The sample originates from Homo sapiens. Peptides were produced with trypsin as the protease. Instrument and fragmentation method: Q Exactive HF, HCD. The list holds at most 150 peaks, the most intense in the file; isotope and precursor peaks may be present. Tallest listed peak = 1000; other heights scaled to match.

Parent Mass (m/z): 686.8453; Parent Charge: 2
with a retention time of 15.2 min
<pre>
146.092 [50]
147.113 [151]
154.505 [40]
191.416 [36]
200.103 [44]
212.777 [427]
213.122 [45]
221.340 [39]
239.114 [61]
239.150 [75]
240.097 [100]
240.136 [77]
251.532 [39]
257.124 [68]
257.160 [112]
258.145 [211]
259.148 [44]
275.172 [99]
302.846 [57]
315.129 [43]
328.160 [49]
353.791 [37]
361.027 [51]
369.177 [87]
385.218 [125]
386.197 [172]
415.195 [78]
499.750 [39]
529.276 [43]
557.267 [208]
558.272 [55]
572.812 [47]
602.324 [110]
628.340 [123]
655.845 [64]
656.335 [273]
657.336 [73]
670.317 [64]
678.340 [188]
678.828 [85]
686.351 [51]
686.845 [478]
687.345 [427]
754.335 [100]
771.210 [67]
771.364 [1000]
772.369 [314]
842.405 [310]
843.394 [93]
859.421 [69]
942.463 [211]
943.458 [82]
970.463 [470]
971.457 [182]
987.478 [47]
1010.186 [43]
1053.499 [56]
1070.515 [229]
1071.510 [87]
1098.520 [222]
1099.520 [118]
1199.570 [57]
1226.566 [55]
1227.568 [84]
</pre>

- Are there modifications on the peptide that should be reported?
  Nope.

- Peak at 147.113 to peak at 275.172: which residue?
  The spacing of 128.059 matches glutamine (Q), whose residue mass is 128.059.

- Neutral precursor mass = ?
  1371.676 Da, calculated as (m/z − 1.00728) × 2.

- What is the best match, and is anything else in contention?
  {"REEAAVDAQQQK": "99%"}

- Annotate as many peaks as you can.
  y1	147.113
internal AQ	200.103
internal QQ	257.124
y2-H2O	257.160
y2-NH3	258.145
y2-NH3 13C	259.148
y2	275.172
internal DAQ	315.129
internal AQQ	328.160
y3-H2O	385.218
y3-NH3	386.197
b3	415.195
a5	529.276
b5	557.267
b5 13C	558.272
y5	602.324
a6	628.340
b6	656.335
b6 13C	657.336
precursor-NH3++	678.340
precursor++	686.845
precursor++ 13C	687.345
b7-NH3	754.335
b7	771.364
b7 13C	772.369
b8	842.405
a9	942.463
b9	970.463
y10-NH3	1070.515
y10-NH3 13C	1071.510
b10	1098.520
b10 13C	1099.520
y11-NH3	1199.570
b11	1226.566

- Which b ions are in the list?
  b3, b5, b6, b7, b8, b9, b10 and b11.

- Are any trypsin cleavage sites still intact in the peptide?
  Cleavage did not occur after R1; the total is 1.

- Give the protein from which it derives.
  Plectin (PLEC, Q15149), residues 1541 to 1552.

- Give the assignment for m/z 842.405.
  m/z 842.405 is b8: the first 8 residues (REEAAVDA), charge 1+.